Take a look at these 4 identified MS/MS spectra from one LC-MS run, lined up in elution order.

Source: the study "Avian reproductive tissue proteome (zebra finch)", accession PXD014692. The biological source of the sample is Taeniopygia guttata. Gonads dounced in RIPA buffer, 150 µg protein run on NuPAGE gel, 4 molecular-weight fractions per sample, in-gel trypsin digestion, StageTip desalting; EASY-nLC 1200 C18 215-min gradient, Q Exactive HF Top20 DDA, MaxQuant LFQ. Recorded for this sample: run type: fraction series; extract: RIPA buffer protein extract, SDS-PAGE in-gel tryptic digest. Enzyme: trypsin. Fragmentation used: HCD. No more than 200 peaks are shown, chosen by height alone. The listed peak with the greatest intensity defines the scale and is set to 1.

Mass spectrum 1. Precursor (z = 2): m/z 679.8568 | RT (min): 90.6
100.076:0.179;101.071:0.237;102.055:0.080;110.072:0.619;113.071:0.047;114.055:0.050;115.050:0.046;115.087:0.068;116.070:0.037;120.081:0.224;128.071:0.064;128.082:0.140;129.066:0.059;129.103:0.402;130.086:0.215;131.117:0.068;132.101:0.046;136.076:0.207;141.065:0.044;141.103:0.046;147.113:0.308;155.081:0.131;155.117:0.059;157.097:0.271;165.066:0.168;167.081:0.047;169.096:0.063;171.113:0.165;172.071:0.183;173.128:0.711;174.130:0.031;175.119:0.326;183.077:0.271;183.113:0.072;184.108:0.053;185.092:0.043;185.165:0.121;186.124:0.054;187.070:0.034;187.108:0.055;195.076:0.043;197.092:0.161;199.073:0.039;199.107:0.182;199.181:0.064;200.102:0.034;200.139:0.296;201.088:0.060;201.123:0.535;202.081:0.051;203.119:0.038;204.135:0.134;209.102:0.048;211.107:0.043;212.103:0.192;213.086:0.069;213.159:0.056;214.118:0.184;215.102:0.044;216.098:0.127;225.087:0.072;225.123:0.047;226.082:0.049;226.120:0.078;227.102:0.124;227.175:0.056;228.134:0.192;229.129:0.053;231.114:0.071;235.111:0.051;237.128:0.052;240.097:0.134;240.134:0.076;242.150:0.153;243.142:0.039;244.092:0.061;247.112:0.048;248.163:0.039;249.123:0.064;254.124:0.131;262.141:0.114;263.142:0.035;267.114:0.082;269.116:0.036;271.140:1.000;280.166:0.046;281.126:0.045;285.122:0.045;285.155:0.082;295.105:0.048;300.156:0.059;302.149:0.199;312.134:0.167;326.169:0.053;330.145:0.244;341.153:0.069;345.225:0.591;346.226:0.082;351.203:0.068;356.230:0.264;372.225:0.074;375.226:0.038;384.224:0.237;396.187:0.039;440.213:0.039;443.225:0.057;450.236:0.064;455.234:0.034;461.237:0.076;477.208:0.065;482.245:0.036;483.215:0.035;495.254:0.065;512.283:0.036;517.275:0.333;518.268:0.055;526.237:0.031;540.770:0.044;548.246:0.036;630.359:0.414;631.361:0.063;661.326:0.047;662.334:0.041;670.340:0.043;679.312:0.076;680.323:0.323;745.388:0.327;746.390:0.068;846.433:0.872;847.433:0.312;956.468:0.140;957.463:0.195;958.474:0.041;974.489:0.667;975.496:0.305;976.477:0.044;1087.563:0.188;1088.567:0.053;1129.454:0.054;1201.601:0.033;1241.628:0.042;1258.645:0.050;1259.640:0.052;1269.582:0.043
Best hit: VGNLQTDLGDGLR at M+1 (0.99)
Chemical formula: C56H96N18O21
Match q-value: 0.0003
Measured neutral mass: 1357.699 Da (M+1 peak)
Marked peaks:
m/z 175.119: y1 +R
m/z 345.225: y3 +GL
m/z 517.275: y5 +GD
m/z 630.359: y6 +L
m/z 745.388: y7 +D
m/z 846.433: y8 +T
m/z 974.489: y9 +Q
m/z 1087.563: y10 +L
m/z 1258.645: y12 +GN
m/z 157.097: b2 +VG
m/z 271.140: b3 +N
m/z 384.224: b4 +L
m/z 512.283: b5 +Q
m/z 443.225: y4-NH3
m/z 957.463: y9-NH3
m/z 495.254: b5-NH3
m/z 129.103: a2
m/z 243.142: a3
m/z 356.230: a4
m/z 285.155: int GNL
m/z 101.071: Q immonium
m/z 346.226: y3 isotope
m/z 631.361: y6 isotope
m/z 746.390: y7 isotope
m/z 847.433: y8 isotope
m/z 958.474: y9-NH3 isotope
m/z 975.496: y9 isotope
m/z 1088.567: y10 isotope
m/z 1259.640: y12 isotope

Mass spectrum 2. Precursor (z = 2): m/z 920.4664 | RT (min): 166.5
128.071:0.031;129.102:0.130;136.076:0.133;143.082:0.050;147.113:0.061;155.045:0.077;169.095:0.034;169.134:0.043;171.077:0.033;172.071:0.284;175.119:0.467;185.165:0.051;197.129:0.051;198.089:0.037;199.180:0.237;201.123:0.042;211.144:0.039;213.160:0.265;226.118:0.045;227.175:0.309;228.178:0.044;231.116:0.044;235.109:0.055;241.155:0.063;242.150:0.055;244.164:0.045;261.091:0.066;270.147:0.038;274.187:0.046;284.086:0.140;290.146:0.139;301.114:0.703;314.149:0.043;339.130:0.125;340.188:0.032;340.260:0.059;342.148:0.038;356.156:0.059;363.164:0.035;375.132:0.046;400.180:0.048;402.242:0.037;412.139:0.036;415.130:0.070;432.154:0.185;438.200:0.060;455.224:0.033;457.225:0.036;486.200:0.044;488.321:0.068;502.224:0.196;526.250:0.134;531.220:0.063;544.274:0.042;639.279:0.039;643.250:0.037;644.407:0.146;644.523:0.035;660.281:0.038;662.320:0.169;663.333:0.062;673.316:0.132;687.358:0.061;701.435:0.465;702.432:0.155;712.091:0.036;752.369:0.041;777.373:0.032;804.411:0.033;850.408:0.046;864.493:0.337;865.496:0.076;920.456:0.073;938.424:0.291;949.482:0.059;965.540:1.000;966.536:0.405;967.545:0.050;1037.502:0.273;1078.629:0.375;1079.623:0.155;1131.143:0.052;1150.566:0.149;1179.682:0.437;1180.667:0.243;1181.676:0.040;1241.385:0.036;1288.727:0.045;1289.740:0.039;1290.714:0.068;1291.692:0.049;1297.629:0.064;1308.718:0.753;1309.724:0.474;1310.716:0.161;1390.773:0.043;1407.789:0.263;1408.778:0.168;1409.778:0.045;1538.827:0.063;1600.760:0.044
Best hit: GNEMVETITYGGVTLVR at M+1 (0.99)
Chemical formula: C79H131N21O27S
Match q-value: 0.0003
Measured neutral mass: 1838.918 Da (M+1 peak)
Marked peaks:
m/z 175.119: y1 +R
m/z 274.187: y2 +V
m/z 488.321: y4 +TL
m/z 644.407: y6 +GV
m/z 701.435: y7 +G
m/z 864.493: y8 +Y
m/z 965.540: y9 +T
m/z 1078.629: y10 +I
m/z 1179.682: y11 +T
m/z 1308.718: y12 +E
m/z 1407.789: y13 +V
m/z 1538.827: y14 +M
m/z 172.071: b2 +GN
m/z 301.114: b3 +E
m/z 432.154: b4 +M
m/z 531.220: b5 +V
m/z 1290.714: y12-H2O
m/z 1291.692: y12-NH3
m/z 1390.773: y13-NH3
m/z 155.045: b2-NH3
m/z 284.086: b3-NH3
m/z 415.130: b4-NH3
m/z 643.250: b6-NH3
m/z 185.165: int LV-CO
m/z 201.123: int VT
m/z 213.160: int LV
m/z 231.116: int MV
m/z 261.091: int EM
m/z 375.132: int NEM
m/z 136.076: Y immonium
m/z 865.496: y8 isotope
m/z 966.536: y9 isotope
m/z 967.545: y9 2nd isotope
m/z 1079.623: y10 isotope
m/z 1309.724: y12 isotope

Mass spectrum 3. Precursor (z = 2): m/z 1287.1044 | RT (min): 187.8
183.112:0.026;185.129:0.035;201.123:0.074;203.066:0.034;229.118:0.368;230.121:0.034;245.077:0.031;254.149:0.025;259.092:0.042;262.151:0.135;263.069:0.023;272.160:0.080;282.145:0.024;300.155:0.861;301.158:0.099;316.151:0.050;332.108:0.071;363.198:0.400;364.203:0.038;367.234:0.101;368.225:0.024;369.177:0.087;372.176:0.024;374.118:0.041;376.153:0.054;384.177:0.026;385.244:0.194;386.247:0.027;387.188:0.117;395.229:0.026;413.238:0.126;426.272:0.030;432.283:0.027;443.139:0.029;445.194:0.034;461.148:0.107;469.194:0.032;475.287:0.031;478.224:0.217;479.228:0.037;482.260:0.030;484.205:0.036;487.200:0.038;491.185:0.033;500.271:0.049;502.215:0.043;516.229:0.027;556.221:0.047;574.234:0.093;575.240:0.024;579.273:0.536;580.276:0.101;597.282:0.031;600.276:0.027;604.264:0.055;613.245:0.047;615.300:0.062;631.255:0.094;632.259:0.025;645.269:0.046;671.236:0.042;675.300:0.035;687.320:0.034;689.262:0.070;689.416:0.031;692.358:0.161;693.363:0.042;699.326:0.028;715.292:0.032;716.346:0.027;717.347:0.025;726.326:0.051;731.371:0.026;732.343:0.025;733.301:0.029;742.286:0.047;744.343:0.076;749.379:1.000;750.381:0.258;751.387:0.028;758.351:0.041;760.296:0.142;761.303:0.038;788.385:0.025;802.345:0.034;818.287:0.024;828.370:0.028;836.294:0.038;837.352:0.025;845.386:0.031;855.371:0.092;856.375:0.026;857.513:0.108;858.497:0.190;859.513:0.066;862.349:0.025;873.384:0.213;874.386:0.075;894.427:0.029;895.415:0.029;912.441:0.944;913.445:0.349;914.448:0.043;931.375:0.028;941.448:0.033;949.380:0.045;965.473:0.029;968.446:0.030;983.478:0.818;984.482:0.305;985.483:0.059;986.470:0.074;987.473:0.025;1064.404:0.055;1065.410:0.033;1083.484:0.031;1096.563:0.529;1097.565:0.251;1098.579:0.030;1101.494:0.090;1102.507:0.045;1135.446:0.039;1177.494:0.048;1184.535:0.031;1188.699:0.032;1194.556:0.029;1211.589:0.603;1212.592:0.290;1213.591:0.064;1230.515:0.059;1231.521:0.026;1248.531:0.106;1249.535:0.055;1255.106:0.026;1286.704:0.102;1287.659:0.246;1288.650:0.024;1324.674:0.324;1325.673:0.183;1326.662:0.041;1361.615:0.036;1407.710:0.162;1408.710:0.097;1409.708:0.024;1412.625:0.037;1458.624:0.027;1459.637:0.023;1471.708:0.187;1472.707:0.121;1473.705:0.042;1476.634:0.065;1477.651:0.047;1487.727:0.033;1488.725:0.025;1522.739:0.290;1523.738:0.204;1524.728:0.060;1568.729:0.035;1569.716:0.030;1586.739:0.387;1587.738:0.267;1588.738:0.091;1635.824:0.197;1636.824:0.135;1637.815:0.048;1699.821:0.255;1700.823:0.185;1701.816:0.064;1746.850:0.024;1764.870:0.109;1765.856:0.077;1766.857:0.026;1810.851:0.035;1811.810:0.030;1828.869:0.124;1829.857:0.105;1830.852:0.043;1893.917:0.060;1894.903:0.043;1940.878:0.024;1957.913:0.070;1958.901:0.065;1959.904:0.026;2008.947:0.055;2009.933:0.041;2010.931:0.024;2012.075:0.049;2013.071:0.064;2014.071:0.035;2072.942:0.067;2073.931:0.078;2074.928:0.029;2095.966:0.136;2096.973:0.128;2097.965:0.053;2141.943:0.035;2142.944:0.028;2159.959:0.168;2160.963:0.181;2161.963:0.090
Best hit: LDAISDEELDM(+15.99)LDLAYGLTDTSR at M+1 (0.99)
Chemical formula: C108H174N26O44S
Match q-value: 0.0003
Measured neutral mass: 2572.194 Da (M+1 peak)
Marked peaks:
m/z 262.151: y2 +SR
m/z 363.198: y3 +T
m/z 478.224: y4 +D
m/z 579.273: y5 +T
m/z 692.358: y6 +L
m/z 749.379: y7 +G
m/z 912.441: y8 +Y
m/z 983.478: y9 +A
m/z 1096.563: y10 +L
m/z 1211.589: y11 +D
m/z 1324.674: y12 +L
m/z 1471.708: y13 +M(+15.99)
m/z 1586.739: y14 +D
m/z 1699.821: y15 +L
m/z 1828.869: y16 +E
m/z 1957.913: y17 +E
m/z 2072.942: y18 +D
m/z 2159.959: y19 +S
m/z 229.118: b2 +LD
m/z 300.155: b3 +A
m/z 413.238: b4 +I
m/z 500.271: b5 +S
m/z 615.300: b6 +D
m/z 744.343: b7 +E
m/z 873.384: b8 +E
m/z 986.470: b9 +L
m/z 1101.494: b10 +D
m/z 1248.531: b11 +M(+15.99)
m/z 1361.615: b12 +L
m/z 1476.634: b13 +D
m/z 731.371: y7-H2O
m/z 894.427: y8-H2O
m/z 895.415: y8-NH3
m/z 965.473: y9-H2O
m/z 1194.556: y11-NH3
m/z 1407.710: y13-CH4SO
m/z 1522.739: y14-CH4SO
m/z 1568.729: y14-H2O
m/z 1635.824: y15-CH4SO
m/z 1764.870: y16-CH4SO
m/z 1810.851: y16-H2O
m/z 1893.917: y17-CH4SO
m/z 1940.878: y17-NH3
m/z 2008.947: y18-CH4SO
m/z 2095.966: y19-CH4SO
m/z 2141.943: y19-H2O
m/z 282.145: b3-H2O
m/z 395.229: b4-H2O
m/z 482.260: b5-H2O
m/z 597.282: b6-H2O
m/z 726.326: b7-H2O
m/z 855.371: b8-H2O
m/z 1083.484: b10-H2O
m/z 1184.535: b11-CH4SO
m/z 1230.515: b11-H2O
m/z 1458.624: b13-H2O
m/z 201.123: a2
m/z 272.160: a3
m/z 385.244: a4
m/z 716.346: a7
m/z 845.386: a8
m/z 185.129: int AI
m/z 203.066: int SD
m/z 245.077: int DE
m/z 259.092: int EE
m/z 263.069: int DM(+15.99)
m/z 316.151: int ISD
m/z 332.108: int SDE
m/z 372.176: int EEL
m/z 374.118: int DEE
m/z 376.153: int LDM(+15.99)
m/z 387.188: int DAIS
m/z 445.194: int ISDE
m/z 461.148: int SDEE
m/z 487.200: int DEEL
m/z 230.121: b2 isotope
m/z 301.158: b3 isotope
m/z 364.203: y3 isotope
m/z 386.247: a4 isotope
m/z 479.228: y4 isotope
m/z 580.276: y5 isotope
m/z 693.363: y6 isotope
m/z 717.347: a7 isotope
m/z 750.381: y7 isotope
m/z 751.387: y7 2nd isotope
m/z 856.375: b8-H2O isotope
m/z 874.386: b8 isotope
m/z 913.445: y8 isotope
m/z 914.448: y8 2nd isotope
m/z 984.482: y9 isotope
m/z 985.483: y9 2nd isotope
m/z 987.473: b9 isotope
m/z 1097.565: y10 isotope
m/z 1102.507: b10 isotope
m/z 1212.592: y11 isotope
m/z 1213.591: y11 2nd isotope
m/z 1231.521: b11-H2O isotope
m/z 1249.535: b11 isotope
m/z 1325.673: y12 isotope
m/z 1408.710: y13-CH4SO isotope
m/z 1409.708: y13-CH4SO 2nd isotope
m/z 1459.637: b13-H2O isotope
m/z 1472.707: y13 isotope
m/z 1473.705: y13 2nd isotope
m/z 1523.738: y14-CH4SO isotope
m/z 1587.738: y14 isotope
m/z 1588.738: y14 2nd isotope
m/z 1636.824: y15-CH4SO isotope
m/z 1637.815: y15-CH4SO 2nd isotope
m/z 1700.823: y15 isotope
m/z 1701.816: y15 2nd isotope
m/z 1829.857: y16 isotope
m/z 1830.852: y16 2nd isotope
m/z 1958.901: y17 isotope
m/z 1959.904: y17 2nd isotope
m/z 2073.931: y18 isotope
m/z 2074.928: y18 2nd isotope
m/z 2096.973: y19-CH4SO isotope
m/z 2097.965: y19-CH4SO 2nd isotope
m/z 2142.944: y19-H2O isotope
m/z 2160.963: y19 isotope
m/z 2161.963: y19 2nd isotope

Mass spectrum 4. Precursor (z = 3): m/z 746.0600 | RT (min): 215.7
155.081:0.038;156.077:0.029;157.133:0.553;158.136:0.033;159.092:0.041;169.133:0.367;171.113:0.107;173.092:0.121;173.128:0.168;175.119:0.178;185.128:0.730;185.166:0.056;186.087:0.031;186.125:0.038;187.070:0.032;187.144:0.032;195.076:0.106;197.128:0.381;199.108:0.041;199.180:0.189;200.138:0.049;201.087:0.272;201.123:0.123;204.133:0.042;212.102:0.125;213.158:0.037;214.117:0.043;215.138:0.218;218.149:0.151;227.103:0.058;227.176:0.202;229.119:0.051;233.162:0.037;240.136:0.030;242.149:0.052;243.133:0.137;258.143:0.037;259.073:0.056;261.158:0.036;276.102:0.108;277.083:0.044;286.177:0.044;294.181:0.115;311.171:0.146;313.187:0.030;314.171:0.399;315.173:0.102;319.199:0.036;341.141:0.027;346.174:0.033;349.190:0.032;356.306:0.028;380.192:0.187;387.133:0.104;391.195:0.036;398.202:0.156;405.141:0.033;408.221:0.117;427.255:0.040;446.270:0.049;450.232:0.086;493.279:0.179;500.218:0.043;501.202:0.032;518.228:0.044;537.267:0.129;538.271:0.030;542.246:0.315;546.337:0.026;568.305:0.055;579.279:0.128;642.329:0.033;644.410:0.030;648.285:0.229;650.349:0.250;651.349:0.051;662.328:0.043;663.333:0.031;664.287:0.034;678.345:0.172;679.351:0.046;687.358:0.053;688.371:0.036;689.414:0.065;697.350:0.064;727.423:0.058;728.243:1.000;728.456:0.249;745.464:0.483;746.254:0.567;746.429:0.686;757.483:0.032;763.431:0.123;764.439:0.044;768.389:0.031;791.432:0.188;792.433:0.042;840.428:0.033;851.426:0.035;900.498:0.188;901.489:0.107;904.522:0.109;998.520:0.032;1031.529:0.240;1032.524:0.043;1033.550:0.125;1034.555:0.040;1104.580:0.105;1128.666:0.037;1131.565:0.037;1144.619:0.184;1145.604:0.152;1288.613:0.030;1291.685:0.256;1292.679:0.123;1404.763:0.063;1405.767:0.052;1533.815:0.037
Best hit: IAELEM(+15.99)QLFLMHILENFK at M+1 (0.99)
Chemical formula: C103H163N23O28S2
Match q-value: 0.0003
Measured neutral mass: 2235.158 Da (M+1 peak)
Marked peaks:
m/z 294.181: y2 +FK
m/z 408.221: y3 +N
m/z 537.267: y4 +E
m/z 650.349: y5 +L
m/z 763.431: y6 +I
m/z 900.498: y7 +H
m/z 1031.529: y8 +M
m/z 1144.619: y9 +L
m/z 1291.685: y10 +F
m/z 1404.763: y11 +L
m/z 840.428: y13++ +M(+15.99)Q
m/z 185.128: b2 +IA
m/z 314.171: b3 +E
m/z 427.255: b4 +L
m/z 391.195: y3-NH3
m/z 157.133: a2
m/z 286.177: a3
m/z 387.133: int EM(+15.99)Q-H2O
m/z 405.141: int EM(+15.99)Q
m/z 493.279: int HILE
m/z 518.228: int LEM(+15.99)Q
m/z 158.136: a2 isotope
m/z 315.173: b3 isotope
m/z 538.271: y4 isotope
m/z 651.349: y5 isotope
m/z 764.439: y6 isotope
m/z 1032.524: y8 isotope
m/z 1292.679: y10 isotope
m/z 1405.767: y11 isotope